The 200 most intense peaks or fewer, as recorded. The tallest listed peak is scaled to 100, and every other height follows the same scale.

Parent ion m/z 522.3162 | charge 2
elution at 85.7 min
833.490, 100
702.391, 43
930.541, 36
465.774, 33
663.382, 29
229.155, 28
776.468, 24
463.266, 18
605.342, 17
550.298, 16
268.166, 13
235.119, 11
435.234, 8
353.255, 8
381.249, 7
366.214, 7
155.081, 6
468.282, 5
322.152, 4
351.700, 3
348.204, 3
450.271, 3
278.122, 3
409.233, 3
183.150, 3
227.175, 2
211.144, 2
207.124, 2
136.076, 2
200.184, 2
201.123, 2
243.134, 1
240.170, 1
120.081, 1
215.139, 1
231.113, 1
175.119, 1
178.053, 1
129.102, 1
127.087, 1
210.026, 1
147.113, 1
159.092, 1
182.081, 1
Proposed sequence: IPGLLSPHPL, 99%
PTMs: none | Calculated mass: 1042.6175 Da | Cleavages seen: 8 of 9 | Protein match: Fatty acid synthase (FASN, P49327) | Species: Homo sapiens | Precursor neutral mass: 1042.618 Da | Order not shown by the fragments: P9-L10
Annotated peaks:
- y_2, 229.155
- y_3, 366.214
- y_4, 463.266
- y_5, 550.298
- y_6, 663.382
- y_7, 776.468
- y_8, 833.490
- y_9, 930.541
- y_9^2, 465.774
- b_2, 211.144
- b_3, 268.166
- b_4, 381.249
- y_3-H2O, 348.204
- a_2, 183.150
- a_3, 240.170
- a_4, 353.255
- PG-CO internal, 127.087
- PG internal, 155.081
- LS internal, 201.123
- PH-CO internal, 207.124
- LL internal, 227.175
- PH internal, 235.119
- SPH internal, 322.152
- LSPH internal, 435.234
- PGLLS internal, 468.282

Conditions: Taxon: Homo sapiens. The study asks whether the tumor extracellular matrix directly educates tumor-associated macrophage phenotypes in ovarian cancer omental metastasis. Patient metastatic tissues were decellularized, and their ECM composition was profiled by ECM-focused proteomics; these profiles were grouped into ECM composition groups and related to disease score and immune cell counts. Monocytes were then cultured on the decellularized tissues. Decellularized tissue sections; ECM enriched, solubilized in 8 M urea, reduced, alkylated, Lys-C and trypsin digested; label-free nanoUPLC-MS/MS (Orbitrap), Mascot search. The sample: clinical group: ovarian cancer metastasis; extract: ECM enrichment, urea solubilization, trypsin digest. Proteolysis was carried out with trypsin. Mass spectrometer used: Q Exactive.